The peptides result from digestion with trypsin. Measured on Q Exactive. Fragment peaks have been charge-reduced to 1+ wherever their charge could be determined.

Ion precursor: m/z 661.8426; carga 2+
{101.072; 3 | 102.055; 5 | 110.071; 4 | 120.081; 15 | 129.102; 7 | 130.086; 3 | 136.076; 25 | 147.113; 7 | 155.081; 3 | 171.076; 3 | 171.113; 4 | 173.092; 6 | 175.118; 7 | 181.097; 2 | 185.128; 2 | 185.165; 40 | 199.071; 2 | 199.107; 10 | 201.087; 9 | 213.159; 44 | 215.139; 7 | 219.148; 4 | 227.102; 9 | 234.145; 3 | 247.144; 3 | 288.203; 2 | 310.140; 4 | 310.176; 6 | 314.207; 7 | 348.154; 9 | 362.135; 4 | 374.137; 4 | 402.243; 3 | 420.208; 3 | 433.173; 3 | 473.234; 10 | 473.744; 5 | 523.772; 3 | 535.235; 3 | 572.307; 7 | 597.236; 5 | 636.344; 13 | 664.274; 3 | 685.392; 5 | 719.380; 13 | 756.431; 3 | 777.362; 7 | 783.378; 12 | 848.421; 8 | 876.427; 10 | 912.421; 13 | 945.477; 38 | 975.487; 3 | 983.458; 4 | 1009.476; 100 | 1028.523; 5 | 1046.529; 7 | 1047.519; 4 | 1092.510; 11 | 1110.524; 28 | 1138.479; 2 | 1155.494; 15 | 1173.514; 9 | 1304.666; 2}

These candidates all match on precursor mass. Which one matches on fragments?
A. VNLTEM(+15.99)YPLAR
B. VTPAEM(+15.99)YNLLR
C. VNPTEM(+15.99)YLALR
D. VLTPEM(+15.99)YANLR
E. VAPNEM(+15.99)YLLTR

D
The b and y ion matches total 2 for A, 2 for B, 2 for C, 10 for D and 3 for E.

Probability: 99%
Ion assignments: 175.118 (y1), 288.203 (y2), 402.243 (y3), 636.344 (y5), 783.378 (y6), 912.421 (y7), 1009.476 (y8), 1110.524 (y9), 213.159 (b2), 314.207 (b3), 719.380 (y6-CH4SO), 848.421 (y7-CH4SO), 945.477 (y8-CH4SO), 1046.529 (y9-CH4SO), 1092.510 (y9-H2O), 185.165 (a2), 171.113 (TP-CO internal), 181.097 (TP-H2O internal), 199.107 (TP internal), 215.139 (LT internal), 227.102 (PE internal), 374.137 (PEM(+15.99) internal), 102.055 (imm(E)), 136.076 (imm(Y))